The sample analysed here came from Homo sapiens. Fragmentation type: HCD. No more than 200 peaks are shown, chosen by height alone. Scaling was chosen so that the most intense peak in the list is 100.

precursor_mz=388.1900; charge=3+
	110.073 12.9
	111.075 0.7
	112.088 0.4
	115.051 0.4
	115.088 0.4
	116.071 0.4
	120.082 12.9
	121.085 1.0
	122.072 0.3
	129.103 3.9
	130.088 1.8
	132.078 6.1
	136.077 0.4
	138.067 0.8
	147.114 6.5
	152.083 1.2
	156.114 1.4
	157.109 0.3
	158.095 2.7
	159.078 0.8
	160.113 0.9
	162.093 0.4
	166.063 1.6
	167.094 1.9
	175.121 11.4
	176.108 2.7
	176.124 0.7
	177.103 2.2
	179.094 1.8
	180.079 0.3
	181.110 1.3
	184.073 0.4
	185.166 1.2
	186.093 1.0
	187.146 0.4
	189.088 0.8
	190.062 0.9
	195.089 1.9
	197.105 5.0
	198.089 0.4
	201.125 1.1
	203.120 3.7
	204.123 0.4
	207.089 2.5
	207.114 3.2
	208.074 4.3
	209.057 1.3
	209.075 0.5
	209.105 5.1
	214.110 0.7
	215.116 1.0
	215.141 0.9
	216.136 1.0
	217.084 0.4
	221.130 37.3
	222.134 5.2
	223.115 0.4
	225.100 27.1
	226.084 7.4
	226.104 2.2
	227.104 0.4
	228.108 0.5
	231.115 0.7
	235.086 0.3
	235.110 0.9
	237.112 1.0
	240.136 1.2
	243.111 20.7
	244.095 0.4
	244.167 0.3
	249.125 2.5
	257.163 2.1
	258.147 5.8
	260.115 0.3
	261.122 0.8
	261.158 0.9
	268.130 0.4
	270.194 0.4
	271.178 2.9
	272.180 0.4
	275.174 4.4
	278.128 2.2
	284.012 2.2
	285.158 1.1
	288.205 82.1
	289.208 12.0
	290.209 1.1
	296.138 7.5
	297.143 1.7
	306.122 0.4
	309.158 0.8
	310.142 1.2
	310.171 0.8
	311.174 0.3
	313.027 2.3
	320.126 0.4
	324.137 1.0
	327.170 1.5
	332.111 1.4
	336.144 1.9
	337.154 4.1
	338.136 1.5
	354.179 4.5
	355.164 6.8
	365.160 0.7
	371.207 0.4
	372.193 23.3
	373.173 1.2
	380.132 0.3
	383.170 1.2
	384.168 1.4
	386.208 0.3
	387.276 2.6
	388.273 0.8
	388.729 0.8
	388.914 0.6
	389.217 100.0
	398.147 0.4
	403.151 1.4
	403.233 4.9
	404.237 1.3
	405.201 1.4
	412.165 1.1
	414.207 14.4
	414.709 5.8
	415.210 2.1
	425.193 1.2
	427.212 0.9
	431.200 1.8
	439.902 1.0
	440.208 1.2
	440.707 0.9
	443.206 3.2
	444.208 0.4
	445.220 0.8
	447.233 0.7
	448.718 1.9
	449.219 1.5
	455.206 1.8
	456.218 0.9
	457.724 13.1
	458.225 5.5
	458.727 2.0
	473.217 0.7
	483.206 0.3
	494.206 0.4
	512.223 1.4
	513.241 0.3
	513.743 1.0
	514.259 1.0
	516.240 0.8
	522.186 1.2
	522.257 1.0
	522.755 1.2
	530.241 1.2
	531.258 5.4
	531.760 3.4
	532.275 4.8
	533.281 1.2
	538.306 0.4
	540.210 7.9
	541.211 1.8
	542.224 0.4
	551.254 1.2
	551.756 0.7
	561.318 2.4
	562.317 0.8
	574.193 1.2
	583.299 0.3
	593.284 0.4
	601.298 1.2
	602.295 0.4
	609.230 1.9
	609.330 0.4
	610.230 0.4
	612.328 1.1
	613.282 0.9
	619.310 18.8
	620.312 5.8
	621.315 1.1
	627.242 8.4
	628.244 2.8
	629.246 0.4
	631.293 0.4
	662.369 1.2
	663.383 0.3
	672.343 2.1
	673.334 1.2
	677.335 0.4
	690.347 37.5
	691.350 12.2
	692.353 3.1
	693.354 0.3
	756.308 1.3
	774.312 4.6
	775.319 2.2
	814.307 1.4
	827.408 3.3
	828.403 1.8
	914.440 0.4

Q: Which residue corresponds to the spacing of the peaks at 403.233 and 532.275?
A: Delta = 129.042; match: glutamate (E) (residue mass 129.043).

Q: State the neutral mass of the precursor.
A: 1161.548 Da, where the mass equals 3 times (m/z − 1.00728).

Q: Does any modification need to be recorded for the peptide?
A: None to report.

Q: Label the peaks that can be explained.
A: y1 = 175.12, y2 = 288.21, y3 = 403.23, y4 = 532.28, y5 = 619.31, y6 = 690.35, y7 = 827.41, y7²⁺ = 414.21, y8 = 914.44, y8²⁺ = 457.72, y9²⁺ = 531.26, b2 = 249.13, b4 = 473.22, b4²⁺ = 237.11, b6 = 631.29, y1-H2O = 157.11, y1-NH3 = 158.10, y2-H2O = 270.19, y2-NH3 = 271.18, y3-NH3 = 386.21, y5-H2O = 601.30, y6-H2O = 672.34, y7-H2O²⁺ = 405.20, y8-H2O²⁺ = 448.72, y9-H2O²⁺ = 522.26, b2-H2O = 231.12, b4-H2O = 455.21, b4-H2O²⁺ = 228.11, b6-H2O = 613.28, a2 = 221.13, a4 = 445.22, internal AS = 159.08, internal HA-CO = 181.11, internal SE-CO = 189.09, internal SH-CO = 197.11, internal SH-H2O = 207.09, internal FS-CO = 207.11, internal HA = 209.11, internal SE = 217.08, internal SH = 225.10, internal FS = 235.11, internal SHA-H2O = 278.13, internal SHA = 296.14, internal SED = 332.11, internal SHAS = 383.17, internal ASED = 403.15, internal FSHA = 443.21, imm H = 110.07, imm R-NH3 = 112.09, imm F = 120.08, imm H+i = 111.08, imm F+i = 121.09, y1+i = 176.12, a2+i = 222.13, internal SH+i = 226.10, y2-NH3+i = 272.18, y2+i = 289.21, y2+2i = 290.21, internal SHA+i = 297.14, y3+i = 404.24, y7²⁺+i = 414.71, y7²⁺+2i = 415.21, internal FSHA+i = 444.21, y8-H2O²⁺+i = 449.22, y8²⁺+i = 458.23, y8²⁺+2i = 458.73, y9-H2O²⁺+i = 522.76, y9²⁺+i = 531.76, y4+i = 533.28, y5+i = 620.31, y5+2i = 621.32, y6+i = 691.35, y6+2i = 692.35, y6+3i = 693.35

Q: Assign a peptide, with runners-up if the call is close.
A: TFSHASEDIR
Chance of being right: 0.99

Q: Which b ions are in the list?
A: b2, b4 and b6.

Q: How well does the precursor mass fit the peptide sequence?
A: The computed m/z is 388.1878; the error is therefore +5.8 ppm.